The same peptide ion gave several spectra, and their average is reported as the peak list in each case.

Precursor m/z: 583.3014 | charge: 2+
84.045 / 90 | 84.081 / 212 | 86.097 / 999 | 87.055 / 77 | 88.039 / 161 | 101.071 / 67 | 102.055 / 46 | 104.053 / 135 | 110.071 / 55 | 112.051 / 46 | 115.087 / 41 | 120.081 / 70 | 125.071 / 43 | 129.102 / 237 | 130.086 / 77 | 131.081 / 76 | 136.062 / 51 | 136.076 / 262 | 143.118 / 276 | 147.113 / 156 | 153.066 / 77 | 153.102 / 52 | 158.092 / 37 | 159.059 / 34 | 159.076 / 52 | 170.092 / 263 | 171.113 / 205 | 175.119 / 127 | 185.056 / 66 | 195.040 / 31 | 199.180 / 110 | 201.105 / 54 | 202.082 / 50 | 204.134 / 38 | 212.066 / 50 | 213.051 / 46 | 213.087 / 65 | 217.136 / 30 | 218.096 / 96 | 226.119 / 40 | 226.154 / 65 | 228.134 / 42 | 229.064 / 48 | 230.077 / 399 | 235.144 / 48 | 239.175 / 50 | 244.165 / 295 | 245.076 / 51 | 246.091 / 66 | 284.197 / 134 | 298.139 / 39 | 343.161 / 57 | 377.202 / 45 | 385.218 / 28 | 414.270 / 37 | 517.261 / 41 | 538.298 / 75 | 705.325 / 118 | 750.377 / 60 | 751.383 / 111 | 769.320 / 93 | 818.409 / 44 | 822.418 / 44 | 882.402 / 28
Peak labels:
* 84.045 = immonium E-H2O
* 84.081 = immonium K-NH3
* 86.097 = immonium L/I
* 102.055 = immonium E
* 104.053 = immonium M
* 129.102 = y1-H2O
* 130.086 = y1-NH3
* 143.118 = a2
* 147.113 = y1
* 153.102 = b2-H2O
* 171.113 = b2
* 284.197 = b3
* 377.202 = y3
* 705.325 = y7-CH4SO
* 769.320 = y7
* 818.409 = y8-CH4SO
* 882.402 = y8
Assignment: GLLIGM(+15.99)GMTEK
Confidence: 0.50
Lower-ranked matches: GLLIGMGM(+15.99)TEK - 0.50
The site of the modification is ambiguous.
Species: Escherichia coli

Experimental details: Sample: Escherichia coli. MS2 fragmentation method: HCD.